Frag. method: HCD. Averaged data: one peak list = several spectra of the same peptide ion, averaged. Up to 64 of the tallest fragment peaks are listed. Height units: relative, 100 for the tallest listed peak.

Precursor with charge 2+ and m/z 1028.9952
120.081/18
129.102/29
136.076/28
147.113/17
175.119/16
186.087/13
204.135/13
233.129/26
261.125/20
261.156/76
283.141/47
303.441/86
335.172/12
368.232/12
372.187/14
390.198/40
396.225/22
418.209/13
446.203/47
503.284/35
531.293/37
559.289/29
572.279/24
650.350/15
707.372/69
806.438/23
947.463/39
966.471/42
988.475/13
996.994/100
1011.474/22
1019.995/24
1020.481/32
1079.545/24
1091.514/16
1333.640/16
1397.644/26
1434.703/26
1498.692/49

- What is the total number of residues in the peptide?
  Residue count: 19.

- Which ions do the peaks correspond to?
  147.113 y1 +K; 204.135 y2 +G; 261.156 y3 +G; 390.198 y4 +E; 503.284 y5 +L; 650.350 y6 +F; 707.372 y7 +G; 806.438 y8 +V; 966.471 y9 +C[Carbamidomethyl]; 1079.545 y10 +I; 1397.644 y13 +GNM[Oxidation]; 1498.692 y14 +T; 947.463 y18^2+; 261.125 b2 +YP; 446.203 b4 +GQ; 559.289 b5 +I; 1091.514 b10; 129.102 y1-H2O; 372.187 y4-H2O; 1333.640 y13-CH4SO; 1434.703 y14-CH4SO; 233.129 a2; 418.209 a4; 531.293 a5; 996.994 p-CH4SO^2+; 1019.995 p-H2O^2+; 1020.481 p-NH3^2+; 186.087 int(GQ); 283.141 int(PGQ); 396.225 int(PGQI); 120.081 F immonium; 136.076 Y immonium

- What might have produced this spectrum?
  YPGQITGNM[Oxidation]IC[Carbamidomethyl]VGFLEGGK
Conf.: 99%

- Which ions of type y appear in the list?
  y1, y2, y3, y4, y5, y6, y7, y8, y9, y10, y13, y14 and y18.

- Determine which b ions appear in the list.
  b2, b4, b5 and b10.

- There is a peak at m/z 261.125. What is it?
  The peak at m/z 261.125 comes from b2, that is, the first 2 residues (YP), charge 1+.